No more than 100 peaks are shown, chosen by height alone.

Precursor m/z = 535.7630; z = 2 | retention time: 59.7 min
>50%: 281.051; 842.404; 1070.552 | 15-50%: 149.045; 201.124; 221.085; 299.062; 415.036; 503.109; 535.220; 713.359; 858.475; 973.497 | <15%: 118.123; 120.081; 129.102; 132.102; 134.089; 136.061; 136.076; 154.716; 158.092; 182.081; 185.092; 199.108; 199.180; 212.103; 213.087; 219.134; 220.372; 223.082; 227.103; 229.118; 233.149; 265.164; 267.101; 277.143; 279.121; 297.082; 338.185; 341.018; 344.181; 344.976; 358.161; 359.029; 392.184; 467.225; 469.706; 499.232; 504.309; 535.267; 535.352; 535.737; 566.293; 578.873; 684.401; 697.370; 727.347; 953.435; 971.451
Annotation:
* 120.081 = F immonium
* 136.076 = Y immonium
* 182.081 = y1
* 201.124 = a2
* 229.118 = b2
* 338.185 = y2
* 358.161 = b3
* 467.225 = y3
* 566.293 = y4
* 713.359 = y5
* 842.404 = y6
* 953.435 = y7-H2O
* 971.451 = y7
Sequences that fit:
1. VEEFVERY | near certain, 99%
Mods: none
Molecular formula: C49H71N11O16
Theoretical neutral mass: 1069.5080 Da
Bond coverage: 7 of 7
Organism: Homo sapiens
Measured neutral mass: 1069.511 Da

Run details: The sample comes from Homo sapiens. The sample: material: primary tumor tissue (rectum); clinical group: rectum adenocarcinoma; extract: HLA class I peptides (W6/32 immunoprecipitation). Was there a digestion step? No, the peptides were measured without protease treatment. Spectra were acquired on Orbitrap Ascend.